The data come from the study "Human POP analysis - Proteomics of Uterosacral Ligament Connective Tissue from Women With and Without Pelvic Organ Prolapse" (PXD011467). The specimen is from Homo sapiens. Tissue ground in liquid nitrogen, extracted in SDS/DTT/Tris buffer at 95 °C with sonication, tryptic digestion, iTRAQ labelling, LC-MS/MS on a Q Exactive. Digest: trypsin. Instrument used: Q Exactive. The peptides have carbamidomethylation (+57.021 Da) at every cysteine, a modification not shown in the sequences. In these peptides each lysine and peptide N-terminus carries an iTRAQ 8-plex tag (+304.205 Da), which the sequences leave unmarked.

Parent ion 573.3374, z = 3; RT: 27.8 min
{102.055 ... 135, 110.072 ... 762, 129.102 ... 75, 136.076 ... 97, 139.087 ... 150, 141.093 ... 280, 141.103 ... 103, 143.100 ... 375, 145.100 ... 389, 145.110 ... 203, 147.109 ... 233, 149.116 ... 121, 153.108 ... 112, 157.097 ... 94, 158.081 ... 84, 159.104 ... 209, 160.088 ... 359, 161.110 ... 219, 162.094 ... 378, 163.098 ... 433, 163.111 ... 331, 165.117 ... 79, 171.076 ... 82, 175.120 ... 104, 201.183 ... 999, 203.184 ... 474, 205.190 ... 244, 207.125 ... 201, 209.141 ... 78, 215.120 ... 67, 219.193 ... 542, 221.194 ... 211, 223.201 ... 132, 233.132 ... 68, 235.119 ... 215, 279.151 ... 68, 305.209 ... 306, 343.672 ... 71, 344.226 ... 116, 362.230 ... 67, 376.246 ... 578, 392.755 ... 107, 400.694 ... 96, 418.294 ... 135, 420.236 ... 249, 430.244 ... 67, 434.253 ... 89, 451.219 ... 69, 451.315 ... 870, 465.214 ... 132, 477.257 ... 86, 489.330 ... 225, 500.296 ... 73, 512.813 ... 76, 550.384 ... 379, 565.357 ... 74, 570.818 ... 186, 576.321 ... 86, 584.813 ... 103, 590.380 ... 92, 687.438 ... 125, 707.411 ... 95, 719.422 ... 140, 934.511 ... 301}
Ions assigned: 451.315 is y1 +K, 550.384 is y2 +V, 687.438 is y3 +H, 344.226 is y3++, 392.755 is y4++ +P, 500.296 is y7++ +TGG, 376.246 is b1 +A, 489.330 is b2 +L, 590.380 is b3 +T, 719.422 is b4 +Q(+0.98), 934.511 is b7 +TGG, 584.813 is b9++ +PH, 110.072 is imm H, 305.209 is whole tag
Interpretation: ALTQ(+0.98)TGGPHVK (almost certain, 99%)
Monoisotopic mass: 1716.9984 Da
Error: -4.7 ppm
Cleavages seen: 8 of 10
Species: Homo sapiens
Neutral mass: 1716.990 Da
Order not shown by the fragments: T5-G7